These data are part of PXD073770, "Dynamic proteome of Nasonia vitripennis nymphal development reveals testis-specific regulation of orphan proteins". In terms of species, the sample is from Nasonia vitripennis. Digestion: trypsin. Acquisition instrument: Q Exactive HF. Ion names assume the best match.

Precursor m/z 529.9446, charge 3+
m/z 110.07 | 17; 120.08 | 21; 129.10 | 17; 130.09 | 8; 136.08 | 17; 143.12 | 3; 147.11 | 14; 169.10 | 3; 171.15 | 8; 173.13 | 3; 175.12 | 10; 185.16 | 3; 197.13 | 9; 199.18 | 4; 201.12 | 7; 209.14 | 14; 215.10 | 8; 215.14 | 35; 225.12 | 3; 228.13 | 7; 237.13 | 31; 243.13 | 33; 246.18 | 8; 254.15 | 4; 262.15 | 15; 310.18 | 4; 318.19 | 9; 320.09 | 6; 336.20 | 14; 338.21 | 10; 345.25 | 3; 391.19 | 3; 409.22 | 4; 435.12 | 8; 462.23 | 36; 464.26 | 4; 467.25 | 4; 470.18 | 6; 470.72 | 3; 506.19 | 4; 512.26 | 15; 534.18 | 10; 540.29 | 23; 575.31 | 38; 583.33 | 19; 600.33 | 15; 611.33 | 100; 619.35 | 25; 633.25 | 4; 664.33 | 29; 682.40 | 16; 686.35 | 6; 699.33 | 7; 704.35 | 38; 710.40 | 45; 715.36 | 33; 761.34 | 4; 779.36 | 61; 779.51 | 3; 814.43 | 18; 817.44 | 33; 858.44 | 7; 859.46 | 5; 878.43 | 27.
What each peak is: immonium H at 110.07; immonium F at 120.08; y1-H2O at 129.10; y1-NH3 at 130.09; y1 at 147.11; y3 2+ at 173.13; a2 at 209.14; internal VD at 215.10; internal GAV at 228.13; b2 at 237.13; y2 at 246.18; b3-H2O at 318.19; internal DGM(ox) at 320.09; b3 at 336.20; y3 at 345.25; internal DGM(ox)D at 435.12; b5 at 540.29; a6 at 583.33; y6-CH4SO at 600.33; b6 at 611.33; y6 at 664.33; a7 at 682.40; b7 at 710.40; y7-CH4SO at 715.36; y7-H2O at 761.34; y7 at 779.36; y8-CH4SO at 814.43; y8 at 878.43
Candidate: HVVFGAVVDGM(ox)DVVK
Est. probability: 99%
PTMs: oxidation on M11
Formula: C71H114N18O21S
Calculated monoisotopic mass: 1586.8127 Da
Precursor mass error: -0.4 ppm
Share of listed intensity explained: 58%
Bond coverage: 10 of 14
Organism: Nasonia vitripennis